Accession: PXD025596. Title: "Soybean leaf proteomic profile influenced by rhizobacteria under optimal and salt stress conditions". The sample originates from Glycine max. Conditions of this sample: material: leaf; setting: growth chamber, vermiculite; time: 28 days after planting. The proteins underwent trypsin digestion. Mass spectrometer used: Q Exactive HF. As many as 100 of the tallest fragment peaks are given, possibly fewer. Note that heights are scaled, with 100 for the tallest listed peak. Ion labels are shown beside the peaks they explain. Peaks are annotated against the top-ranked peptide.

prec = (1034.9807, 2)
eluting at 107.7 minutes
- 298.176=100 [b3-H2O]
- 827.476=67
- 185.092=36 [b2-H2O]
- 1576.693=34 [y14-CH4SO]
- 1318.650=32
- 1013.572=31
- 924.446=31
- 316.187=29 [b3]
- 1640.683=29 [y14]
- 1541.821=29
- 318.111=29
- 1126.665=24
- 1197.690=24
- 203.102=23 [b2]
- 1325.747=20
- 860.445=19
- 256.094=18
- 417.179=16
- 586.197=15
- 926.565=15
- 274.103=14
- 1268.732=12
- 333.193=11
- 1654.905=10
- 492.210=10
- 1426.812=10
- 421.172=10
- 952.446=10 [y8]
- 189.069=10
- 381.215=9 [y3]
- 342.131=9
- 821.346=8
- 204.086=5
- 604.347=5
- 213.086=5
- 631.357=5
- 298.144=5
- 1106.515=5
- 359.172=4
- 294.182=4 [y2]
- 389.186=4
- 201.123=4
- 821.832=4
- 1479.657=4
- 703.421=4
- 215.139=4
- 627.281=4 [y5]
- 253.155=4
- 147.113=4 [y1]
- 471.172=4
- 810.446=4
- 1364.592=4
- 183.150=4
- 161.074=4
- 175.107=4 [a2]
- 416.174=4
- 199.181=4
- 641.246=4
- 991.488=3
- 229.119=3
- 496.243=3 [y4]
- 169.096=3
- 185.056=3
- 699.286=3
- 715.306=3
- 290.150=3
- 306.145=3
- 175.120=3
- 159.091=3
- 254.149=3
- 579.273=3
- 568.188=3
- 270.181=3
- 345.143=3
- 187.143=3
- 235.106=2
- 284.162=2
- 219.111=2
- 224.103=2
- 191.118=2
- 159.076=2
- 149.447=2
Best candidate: TTILPAEEDM[+15.9949]PDIMDSFK
Probability correct: 95%
Calculated mass: 2067.9381 Da
Mass error: +4.2 ppm
Bond coverage: 9 of 17
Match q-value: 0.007
Precursor neutral mass: 2067.947 Da